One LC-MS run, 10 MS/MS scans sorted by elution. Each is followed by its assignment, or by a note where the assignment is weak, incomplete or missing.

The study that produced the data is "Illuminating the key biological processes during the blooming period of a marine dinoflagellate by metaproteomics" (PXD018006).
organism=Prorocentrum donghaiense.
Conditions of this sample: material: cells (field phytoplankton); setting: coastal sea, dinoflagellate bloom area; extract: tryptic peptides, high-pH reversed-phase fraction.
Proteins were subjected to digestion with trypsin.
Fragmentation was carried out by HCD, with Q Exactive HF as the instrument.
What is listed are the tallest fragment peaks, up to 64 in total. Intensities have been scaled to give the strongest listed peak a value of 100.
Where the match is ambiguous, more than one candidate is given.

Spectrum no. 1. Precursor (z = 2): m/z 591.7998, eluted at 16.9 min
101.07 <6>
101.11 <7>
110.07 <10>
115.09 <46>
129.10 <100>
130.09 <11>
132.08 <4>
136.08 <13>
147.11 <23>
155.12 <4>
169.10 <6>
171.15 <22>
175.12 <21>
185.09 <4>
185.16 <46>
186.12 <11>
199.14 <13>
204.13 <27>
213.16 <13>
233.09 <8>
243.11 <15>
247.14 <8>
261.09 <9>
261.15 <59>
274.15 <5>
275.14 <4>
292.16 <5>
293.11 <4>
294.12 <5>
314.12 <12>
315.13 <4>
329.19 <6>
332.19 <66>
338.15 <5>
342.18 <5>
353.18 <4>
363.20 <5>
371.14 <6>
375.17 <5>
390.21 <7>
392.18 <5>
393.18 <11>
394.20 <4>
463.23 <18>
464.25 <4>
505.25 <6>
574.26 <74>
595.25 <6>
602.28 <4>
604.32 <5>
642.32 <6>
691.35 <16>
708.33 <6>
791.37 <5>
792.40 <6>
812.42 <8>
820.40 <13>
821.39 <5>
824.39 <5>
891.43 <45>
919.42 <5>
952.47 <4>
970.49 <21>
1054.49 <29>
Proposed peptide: KYAESVMAQR (75%) / something else (25%)
Observed mass: 1181.585 Da
Peak labels: 891.43 (y(8)); 1054.49 (y(9)); 175.12 (y(1)); 691.35 (y(6)); 820.40 (y(7)); 136.08 (imm Y); 101.11 (a(1)); 505.25 (y(4)); 101.07 (imm Q); 292.16 (b(2)); 604.32 (y(5)); 274.15 (b(2)-H2O); 791.37 (b(7)-H2O); 363.20 (b(3)); 275.14 (b(2)-NH3)

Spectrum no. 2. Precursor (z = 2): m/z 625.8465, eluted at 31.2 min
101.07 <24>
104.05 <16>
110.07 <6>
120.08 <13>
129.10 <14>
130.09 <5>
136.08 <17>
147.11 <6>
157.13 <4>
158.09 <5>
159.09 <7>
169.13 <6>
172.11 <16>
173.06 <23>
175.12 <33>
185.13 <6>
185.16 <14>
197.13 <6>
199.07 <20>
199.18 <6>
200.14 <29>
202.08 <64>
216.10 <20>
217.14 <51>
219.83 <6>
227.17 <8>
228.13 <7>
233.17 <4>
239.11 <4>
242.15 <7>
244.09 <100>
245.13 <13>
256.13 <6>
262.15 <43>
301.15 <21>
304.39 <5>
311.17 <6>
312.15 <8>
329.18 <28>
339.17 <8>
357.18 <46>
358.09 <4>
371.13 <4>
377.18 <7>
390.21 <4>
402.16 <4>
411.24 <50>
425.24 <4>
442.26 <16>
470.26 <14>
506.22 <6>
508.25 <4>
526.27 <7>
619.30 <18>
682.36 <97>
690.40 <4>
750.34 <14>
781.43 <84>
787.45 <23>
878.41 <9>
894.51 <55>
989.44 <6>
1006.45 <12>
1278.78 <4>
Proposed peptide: N[+0.9840]GALLVGVDHVR (98%)
Observed mass: 1249.678 Da
Peak labels: 244.09 (b(3)); 682.36 (y(6)); 781.43 (y(7)); 894.51 (y(8)); 411.24 (y(3)); 357.18 (b(4)); 175.12 (y(1)); 329.18 (a(4)); 173.06 (b(2)); 216.10 (a(3)); 442.26 (a(5)); 470.26 (b(5)); 339.17 (b(4)-H2O); 227.17 (int. LL); 242.15 (int. GAL); 526.27 (y(4)); 110.07 (imm H); 199.18 (int. LL-CO); 185.13 (int. AL); 158.09 (y(1)-NH3); 157.13 (int. AL-CO)

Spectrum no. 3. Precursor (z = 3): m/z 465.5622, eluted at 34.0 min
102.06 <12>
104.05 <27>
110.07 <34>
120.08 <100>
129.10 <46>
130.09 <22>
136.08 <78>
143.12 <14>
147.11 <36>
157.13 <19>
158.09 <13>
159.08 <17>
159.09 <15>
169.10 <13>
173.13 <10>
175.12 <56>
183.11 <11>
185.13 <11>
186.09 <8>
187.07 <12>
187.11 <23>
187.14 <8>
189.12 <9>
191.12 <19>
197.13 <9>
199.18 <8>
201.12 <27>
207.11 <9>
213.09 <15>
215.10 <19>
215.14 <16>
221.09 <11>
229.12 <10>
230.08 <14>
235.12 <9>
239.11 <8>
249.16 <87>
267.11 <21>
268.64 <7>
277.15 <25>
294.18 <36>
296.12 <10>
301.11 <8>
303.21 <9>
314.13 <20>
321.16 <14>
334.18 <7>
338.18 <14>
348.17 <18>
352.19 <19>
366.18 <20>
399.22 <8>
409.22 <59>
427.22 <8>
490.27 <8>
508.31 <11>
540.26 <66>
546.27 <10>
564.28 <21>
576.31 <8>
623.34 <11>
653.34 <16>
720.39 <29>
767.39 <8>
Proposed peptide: VDIN[+0.9840]NANIMAYR (45%) / VDINN[+0.9840]ANIMAYR (45%)
The doubt is over which residue is modified.
Observed mass: 1393.665 Da
Peak labels, taking the likeliest candidate: 136.08 (imm Y); 540.26 (y(4)); 409.22 (y(3)); 175.12 (y(1)); 104.05 (imm M); 187.11 (a(2)); 215.10 (b(2)); 653.34 (y(5)); 338.18 (y(2)); 321.16 (y(2)-NH3); 158.09 (y(1)-NH3); 301.11 (int. N[+0.9840]NA); 767.39 (y(6))

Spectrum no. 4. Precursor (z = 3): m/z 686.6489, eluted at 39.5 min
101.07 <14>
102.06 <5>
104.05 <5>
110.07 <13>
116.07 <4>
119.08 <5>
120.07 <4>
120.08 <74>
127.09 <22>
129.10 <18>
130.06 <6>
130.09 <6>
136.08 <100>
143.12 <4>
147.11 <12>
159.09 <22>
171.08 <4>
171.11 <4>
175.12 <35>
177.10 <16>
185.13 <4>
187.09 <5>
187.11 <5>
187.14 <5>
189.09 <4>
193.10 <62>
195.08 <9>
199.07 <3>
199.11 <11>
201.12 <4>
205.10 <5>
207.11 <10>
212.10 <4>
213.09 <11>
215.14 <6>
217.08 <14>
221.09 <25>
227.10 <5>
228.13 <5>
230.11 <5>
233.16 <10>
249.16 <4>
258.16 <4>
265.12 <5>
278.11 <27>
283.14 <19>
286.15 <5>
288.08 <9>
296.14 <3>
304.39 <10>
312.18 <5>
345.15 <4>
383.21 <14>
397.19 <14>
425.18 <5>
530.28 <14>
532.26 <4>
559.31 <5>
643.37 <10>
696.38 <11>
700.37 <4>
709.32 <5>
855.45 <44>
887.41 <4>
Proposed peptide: GYGFITQDDGM[+15.9949]PDLFAHR picked at isotope +2 (99%)
Observed mass: 2056.925 Da (M+2 peak)
Peak labels: 136.08 (imm Y); 120.08 (imm F); 193.10 (a(2)); 855.45 (y(7)); 175.12 (y(1)); 278.11 (b(3)); 221.09 (b(2)); 177.10 (int. GF-CO); 530.28 (y(4)); 397.19 (a(4)); 101.07 (imm Q); 383.21 (y(3)); 110.07 (imm H); 213.09 (int. PD); 643.37 (y(5)); 288.08 (int. DDG); 215.14 (int. IT); 104.05 (imm M); 230.11 (int. TQ); 312.18 (y(2)); 187.14 (int. IT-CO); 205.10 (int. GF); 425.18 (b(4)); 709.32 (y(12)++); 212.10 (int. TQ-H2O)

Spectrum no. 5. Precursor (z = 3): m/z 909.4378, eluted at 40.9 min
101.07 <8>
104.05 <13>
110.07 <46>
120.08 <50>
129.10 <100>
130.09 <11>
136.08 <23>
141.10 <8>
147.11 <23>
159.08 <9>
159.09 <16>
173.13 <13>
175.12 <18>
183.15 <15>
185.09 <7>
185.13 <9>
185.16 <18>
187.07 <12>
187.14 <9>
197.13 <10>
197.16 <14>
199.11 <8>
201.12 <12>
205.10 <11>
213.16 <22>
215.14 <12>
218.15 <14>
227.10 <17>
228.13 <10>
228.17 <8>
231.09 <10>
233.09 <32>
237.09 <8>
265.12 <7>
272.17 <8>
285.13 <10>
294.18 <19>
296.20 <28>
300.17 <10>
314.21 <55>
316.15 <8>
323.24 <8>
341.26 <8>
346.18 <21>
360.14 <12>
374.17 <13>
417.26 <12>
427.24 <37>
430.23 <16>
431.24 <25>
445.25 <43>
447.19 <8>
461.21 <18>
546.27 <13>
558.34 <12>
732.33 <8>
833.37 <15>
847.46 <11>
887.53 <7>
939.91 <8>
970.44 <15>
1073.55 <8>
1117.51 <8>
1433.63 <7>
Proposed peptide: KVLTEEFPEFAGMQFHTADDHFK picked at isotope +2 (98%)
Observed mass: 2725.292 Da (M+2 peak)
Peak labels: 129.10 (y(1)-H2O); 314.21 (int. VLT); 120.08 (imm F); 110.07 (imm H); 296.20 (int. VLT-H2O); 431.24 (y(3)); 147.11 (y(1)); 294.18 (y(2)); 970.44 (y(8)); 833.37 (y(7)); 374.17 (int. EFP); 104.05 (imm M); 546.27 (y(4)); 360.14 (int. TEE); 130.09 (y(1)-NH3); 847.46 (b(7)); 341.26 (b(3)); 101.07 (imm Q); 323.24 (b(3)-H2O); 1117.51 (y(9)); 1073.55 (b(9)); 228.17 (b(2)); 732.33 (y(6)); 1433.63 (y(12))

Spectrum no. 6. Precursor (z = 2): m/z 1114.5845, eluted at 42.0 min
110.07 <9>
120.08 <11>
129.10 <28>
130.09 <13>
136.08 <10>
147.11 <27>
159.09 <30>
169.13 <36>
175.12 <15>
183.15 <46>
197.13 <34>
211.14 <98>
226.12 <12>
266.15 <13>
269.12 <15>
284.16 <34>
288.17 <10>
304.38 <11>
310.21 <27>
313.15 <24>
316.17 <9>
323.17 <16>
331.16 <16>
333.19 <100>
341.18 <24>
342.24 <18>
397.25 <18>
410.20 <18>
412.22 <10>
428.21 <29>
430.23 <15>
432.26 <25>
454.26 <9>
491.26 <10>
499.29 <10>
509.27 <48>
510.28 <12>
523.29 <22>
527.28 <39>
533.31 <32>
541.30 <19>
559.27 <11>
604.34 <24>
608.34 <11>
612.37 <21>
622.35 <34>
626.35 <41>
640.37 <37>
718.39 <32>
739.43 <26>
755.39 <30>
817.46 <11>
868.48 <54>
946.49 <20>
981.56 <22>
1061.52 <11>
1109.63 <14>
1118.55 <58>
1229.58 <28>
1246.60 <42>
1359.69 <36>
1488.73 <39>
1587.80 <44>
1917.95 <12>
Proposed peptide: not identified
Observed mass: 2227.154 Da

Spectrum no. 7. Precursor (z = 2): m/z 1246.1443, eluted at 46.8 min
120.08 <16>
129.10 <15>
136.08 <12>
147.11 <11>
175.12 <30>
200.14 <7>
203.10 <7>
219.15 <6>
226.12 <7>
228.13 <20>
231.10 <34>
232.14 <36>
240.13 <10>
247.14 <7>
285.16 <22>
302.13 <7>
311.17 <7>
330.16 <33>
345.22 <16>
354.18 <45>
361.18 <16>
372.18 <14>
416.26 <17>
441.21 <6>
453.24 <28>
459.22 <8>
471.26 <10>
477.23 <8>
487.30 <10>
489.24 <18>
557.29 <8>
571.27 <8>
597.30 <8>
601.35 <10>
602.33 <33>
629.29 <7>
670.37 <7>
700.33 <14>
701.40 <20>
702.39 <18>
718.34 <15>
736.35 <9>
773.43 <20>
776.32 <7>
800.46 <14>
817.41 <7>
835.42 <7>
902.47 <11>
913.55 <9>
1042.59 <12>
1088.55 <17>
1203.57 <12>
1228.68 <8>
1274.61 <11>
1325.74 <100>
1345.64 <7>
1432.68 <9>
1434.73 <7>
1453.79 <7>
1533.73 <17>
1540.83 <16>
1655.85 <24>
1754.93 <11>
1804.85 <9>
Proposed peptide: TEVFSTAVDSQPSVEIVVLQGER picked at isotope +1 (99%)
Observed mass: 2490.274 Da (M+1 peak)
Peak labels: 1325.74 (y(12)); 231.10 (b(2)); 602.33 (y(5)); 330.16 (b(3)); 175.12 (y(1)); 1655.85 (y(15)); 701.40 (y(6)); 489.24 (y(4)); 1540.83 (y(14)); 120.08 (imm F); 361.18 (y(3)); 718.34 (b(7)-H2O); 800.46 (y(7)); 1042.59 (y(9)); 1754.93 (y(16)); 736.35 (b(7)); 913.55 (y(8)); 1228.68 (y(11)); 459.22 (b(4)-H2O); 477.23 (b(4)); 1453.79 (y(13)); 226.12 (int. QP); 835.42 (b(8)); 203.10 (a(2)); 302.13 (int. VDS); 247.14 (int. VF); 817.41 (b(8)-H2O); 219.15 (int. VF-CO)

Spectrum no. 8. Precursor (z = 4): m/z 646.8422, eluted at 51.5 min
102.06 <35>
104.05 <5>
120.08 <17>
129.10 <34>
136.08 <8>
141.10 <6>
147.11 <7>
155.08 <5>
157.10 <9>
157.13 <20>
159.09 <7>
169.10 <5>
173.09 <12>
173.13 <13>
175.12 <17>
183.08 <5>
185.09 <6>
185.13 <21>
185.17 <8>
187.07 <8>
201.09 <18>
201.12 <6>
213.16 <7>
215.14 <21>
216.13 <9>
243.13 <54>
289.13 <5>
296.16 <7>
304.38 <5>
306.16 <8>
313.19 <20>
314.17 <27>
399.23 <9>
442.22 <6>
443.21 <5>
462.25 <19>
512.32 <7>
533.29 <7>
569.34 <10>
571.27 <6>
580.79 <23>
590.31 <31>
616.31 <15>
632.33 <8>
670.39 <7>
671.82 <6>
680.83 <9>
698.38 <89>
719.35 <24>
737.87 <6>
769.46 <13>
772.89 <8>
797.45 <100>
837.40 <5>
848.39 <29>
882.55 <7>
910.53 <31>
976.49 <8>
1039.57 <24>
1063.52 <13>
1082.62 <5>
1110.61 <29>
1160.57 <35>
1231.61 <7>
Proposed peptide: RLELGEVLEALEAP[+15.9949]AKEEGAGVMR picked at isotope +1 (99%)
Observed mass: 2583.340 Da (M+1 peak)
Peak labels: 797.45 (b(7)); 698.38 (b(6)); 243.13 (int. LE); 102.06 (imm E); 1160.57 (y(11)); 129.10 (int. GV-CO); 910.53 (b(8)); 590.31 (y(6)); 1110.61 (b(10)); 848.39 (y(8)); 314.17 (int. LEA); 1039.57 (b(9)); 719.35 (y(7)); 580.79 (y(11)++); 185.13 (int. AL); 215.14 (int. LE-CO); 157.13 (int. AL-CO); 313.19 (int. P[+15.9949]AK); 462.25 (y(4)); 201.09 (int. EA); 175.12 (y(1)); 616.31 (y(12)++); 769.46 (a(7)); 173.09 (int. EA-CO); 569.34 (b(5)); 680.83 (y(13)++); 399.23 (b(3)); 157.10 (int. GV); 772.89 (y(15)++); 306.16 (y(2)); 187.07 (int. GE); 976.49 (y(9)); 185.17 (int. VL-CO); 512.32 (b(4)); 213.16 (int. VL); 296.16 (int. LEA-H2O); 670.39 (a(6)); 533.29 (y(5)); 1231.61 (y(12)); 671.82 (y(13)-H2O++); 185.09 (int. AP[+15.9949]); 571.27 (int. P[+15.9949]AKEE); 837.40 (y(16)++); 289.13 (y(2)-NH3); 183.08 (int. EA-H2O); 443.21 (int. EALE); 104.05 (imm M); 1082.62 (a(10))

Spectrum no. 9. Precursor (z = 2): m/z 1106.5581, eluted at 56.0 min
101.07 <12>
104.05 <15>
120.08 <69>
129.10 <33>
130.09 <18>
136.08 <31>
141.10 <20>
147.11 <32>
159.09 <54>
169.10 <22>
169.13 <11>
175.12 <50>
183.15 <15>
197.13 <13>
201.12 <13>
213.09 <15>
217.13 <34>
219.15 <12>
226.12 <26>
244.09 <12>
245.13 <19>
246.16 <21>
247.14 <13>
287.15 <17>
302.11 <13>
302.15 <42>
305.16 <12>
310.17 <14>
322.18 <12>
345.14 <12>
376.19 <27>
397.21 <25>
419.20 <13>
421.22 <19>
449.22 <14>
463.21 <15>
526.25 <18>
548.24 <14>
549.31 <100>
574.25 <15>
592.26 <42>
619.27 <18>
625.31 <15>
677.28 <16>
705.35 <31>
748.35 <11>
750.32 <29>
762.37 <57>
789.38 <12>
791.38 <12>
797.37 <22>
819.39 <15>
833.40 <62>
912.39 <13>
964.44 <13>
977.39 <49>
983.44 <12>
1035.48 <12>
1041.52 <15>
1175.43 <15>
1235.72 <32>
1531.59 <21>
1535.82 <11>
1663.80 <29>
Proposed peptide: FRDEEGQDVLLFVDNIFR (90%)
Observed mass: 2211.102 Da
Specificity: one end was not made by the enzyme
Peak labels: 549.31 (y(4)); 120.08 (imm F); 175.12 (y(1)); 977.39 (b(8)); 1235.72 (y(10)); 1663.80 (b(14)); 287.15 (b(2)-NH3); 677.28 (b(5)); 548.24 (b(4)); 419.20 (b(3)); 101.07 (imm Q); 305.16 (y(2)-NH3); 322.18 (y(2)); 1535.82 (y(13))

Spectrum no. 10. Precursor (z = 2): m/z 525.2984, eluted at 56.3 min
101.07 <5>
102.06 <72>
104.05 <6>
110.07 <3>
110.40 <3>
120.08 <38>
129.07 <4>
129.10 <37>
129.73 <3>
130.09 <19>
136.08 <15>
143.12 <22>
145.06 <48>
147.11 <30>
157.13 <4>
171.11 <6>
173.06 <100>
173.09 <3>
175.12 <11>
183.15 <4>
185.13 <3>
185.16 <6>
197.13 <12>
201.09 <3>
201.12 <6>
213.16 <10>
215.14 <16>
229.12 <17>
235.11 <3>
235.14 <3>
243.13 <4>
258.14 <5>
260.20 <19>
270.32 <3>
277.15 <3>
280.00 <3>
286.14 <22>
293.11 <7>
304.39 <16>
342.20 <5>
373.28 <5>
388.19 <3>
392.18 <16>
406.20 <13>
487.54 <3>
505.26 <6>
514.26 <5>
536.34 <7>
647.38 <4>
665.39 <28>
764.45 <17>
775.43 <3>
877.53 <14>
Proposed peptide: [+43.0058]-ELVEYLLK (90%)
Observed mass: 1048.582 Da
Peak labels: 173.06 (b(1)); 102.06 (imm E); 145.06 (a(1)); 129.10 (y(1)-H2O); 147.11 (y(1)); 665.39 (y(5)); 286.14 (b(2)); 130.09 (y(1)-NH3); 260.20 (y(2)); 764.45 (y(6)); 229.12 (int. VE); 392.18 (int. VEY); 136.08 (imm Y); 877.53 (y(7)); 406.20 (int. EYL); 213.16 (int. LV); 536.34 (y(4)); 293.11 (int. EY); 185.16 (int. LV-CO); 201.12 (int. VE-CO); 505.26 (int. LVEY); 342.20 (int. LVE); 373.28 (y(3)); 514.26 (b(4)); 258.14 (a(2)); 647.38 (y(5)-H2O); 388.19 (int. EYL-H2O); 277.15 (int. YL)